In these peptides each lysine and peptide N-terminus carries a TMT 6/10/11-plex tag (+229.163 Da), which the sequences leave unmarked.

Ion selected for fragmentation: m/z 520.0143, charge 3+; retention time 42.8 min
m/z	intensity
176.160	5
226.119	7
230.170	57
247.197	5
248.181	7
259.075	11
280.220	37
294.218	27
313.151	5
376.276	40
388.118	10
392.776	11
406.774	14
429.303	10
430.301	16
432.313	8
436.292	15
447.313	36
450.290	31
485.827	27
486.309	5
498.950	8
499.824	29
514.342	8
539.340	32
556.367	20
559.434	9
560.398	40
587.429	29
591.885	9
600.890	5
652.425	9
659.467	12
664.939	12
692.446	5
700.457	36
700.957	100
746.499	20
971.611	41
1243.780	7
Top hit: KPQSVLAK
Estimated confidence: 99%
Modifications: only the fixed ones
Molecular formula: C63[13C]12H131N14[15N]3O17
Calculated mass: 1557.0222 Da
Intensity explained: 55%
Bond coverage: 6 of 7
Protein's organism: Drosophila melanogaster
Measured neutral mass: 1557.021 Da
Order taken from the database: P2-Q3
Explained peaks:
226.119 → internal PQ
230.170 → cleaved tag
294.218 → b1^2
313.151 → internal PQS
376.276 → y1
406.774 → b3^2
429.303 → y2-H2O
447.313 → y2
450.290 → b4^2
486.309 → y7^2
499.824 → b5^2
514.342 → p-NH3^3
556.367 → b6^2
559.434 → a1
560.398 → y3
587.429 → b1
591.885 → b7^2
659.467 → y4
746.499 → y5
971.611 → y7

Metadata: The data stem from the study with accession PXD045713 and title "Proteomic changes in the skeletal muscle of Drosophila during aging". The sample was sourced from Drosophila melanogaster. Cleaved with trypsin. Fragmentation was carried out by HCD, with Orbitrap Fusion as the instrument.